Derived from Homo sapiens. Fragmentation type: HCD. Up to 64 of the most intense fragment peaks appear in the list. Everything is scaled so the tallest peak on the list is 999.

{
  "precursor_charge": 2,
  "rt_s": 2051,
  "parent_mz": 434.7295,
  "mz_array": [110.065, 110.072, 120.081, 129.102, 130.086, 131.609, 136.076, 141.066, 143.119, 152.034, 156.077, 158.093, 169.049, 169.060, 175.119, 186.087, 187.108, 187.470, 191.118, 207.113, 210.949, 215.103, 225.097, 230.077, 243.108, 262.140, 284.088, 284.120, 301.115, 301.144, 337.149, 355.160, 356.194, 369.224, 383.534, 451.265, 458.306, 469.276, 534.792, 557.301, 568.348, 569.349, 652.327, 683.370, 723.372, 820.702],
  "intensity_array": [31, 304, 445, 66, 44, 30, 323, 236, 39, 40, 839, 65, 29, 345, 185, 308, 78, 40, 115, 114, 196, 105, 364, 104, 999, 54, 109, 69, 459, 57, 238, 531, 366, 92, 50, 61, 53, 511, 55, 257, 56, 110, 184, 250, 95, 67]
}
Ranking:
  ANDVLLSH (prob. 99%)
Chemical formula: C37H61N11O13
Precursor mass error: -0.7 ppm
Matched intensity: 58%
Bond coverage: 6 of 7
Observed mass: 867.444 Da
Order not shown by the fragments: A1-N2
Ion assignments: imm. H (110.072); y1 (156.077); a2 (158.093); b2-NH3 (169.060); b2 (186.087); int(DV-CO) (187.108); int(DV) (215.103); y2-H2O (225.097); int(ND) (230.077); y2 (243.108); b3-NH3 (284.088); b3 (301.115); y3 (356.194); y4-H2O (451.265); y4 (469.276); y5 (568.348); y6 (683.370)